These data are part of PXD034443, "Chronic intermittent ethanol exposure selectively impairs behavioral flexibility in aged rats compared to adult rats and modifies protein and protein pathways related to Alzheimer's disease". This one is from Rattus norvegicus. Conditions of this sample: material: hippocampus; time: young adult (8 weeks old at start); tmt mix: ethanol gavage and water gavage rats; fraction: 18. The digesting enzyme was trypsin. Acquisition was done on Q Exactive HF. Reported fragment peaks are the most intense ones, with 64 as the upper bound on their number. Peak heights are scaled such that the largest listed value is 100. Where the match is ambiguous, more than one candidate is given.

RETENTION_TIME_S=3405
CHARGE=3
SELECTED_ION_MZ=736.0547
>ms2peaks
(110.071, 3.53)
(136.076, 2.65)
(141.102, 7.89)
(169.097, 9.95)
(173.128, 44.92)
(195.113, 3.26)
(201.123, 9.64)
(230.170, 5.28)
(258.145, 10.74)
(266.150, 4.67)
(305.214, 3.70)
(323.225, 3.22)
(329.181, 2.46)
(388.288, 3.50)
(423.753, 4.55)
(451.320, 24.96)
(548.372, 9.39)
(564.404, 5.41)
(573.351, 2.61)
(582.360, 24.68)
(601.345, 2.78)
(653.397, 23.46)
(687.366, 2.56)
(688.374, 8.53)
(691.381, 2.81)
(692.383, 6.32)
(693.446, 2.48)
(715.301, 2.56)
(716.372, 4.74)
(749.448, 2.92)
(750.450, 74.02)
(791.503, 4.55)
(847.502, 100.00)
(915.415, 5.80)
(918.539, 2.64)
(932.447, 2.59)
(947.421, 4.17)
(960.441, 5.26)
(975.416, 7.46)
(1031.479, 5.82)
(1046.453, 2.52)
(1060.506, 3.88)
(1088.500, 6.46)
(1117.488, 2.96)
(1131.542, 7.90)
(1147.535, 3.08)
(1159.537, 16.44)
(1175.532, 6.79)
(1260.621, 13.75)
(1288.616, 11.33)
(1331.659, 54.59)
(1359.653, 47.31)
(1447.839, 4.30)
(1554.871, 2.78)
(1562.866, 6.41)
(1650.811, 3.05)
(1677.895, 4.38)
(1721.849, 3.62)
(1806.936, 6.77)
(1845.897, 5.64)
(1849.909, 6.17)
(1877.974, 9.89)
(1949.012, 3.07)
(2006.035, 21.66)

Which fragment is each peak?
451.320 (y1 +K[+304.2071]); 582.360 (y2 +M); 653.397 (y3 +A); 750.450 (y4 +P); 847.502 (y5 +P); 918.539 (y6 +A); 1447.839 (y10); 1562.866 (y11 +D); 1677.895 (y12 +D); 1806.936 (y13 +E); 1877.974 (y14 +A); 1949.012 (y15 +A); 2006.035 (y16 +G); 201.123 (b2 +SI); 258.145 (b3 +G); 329.181 (b4 +A); 915.415 (b9); 1175.532 (b11 +PY); 1288.616 (b12 +L); 1359.653 (b13 +A); 173.128 (a2); 1147.535 (a11); 1260.621 (a12); 1331.659 (a13); 141.102 (int(AP-CO)); 169.097 (int(AP)); 195.113 (int(PP)); 266.150 (int(APP)); 136.076 (imm. Y); 305.214 (tag ion)

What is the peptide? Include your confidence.
SIGAAEDDRPYLAPPAMK[+304.2071]
Conf.: 99%

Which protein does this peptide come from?
SH3 and multiple ankyrin repeat domains protein 1 (Shank1, Q9WV48), residues 898 to 915.

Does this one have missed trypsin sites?
No site was missed.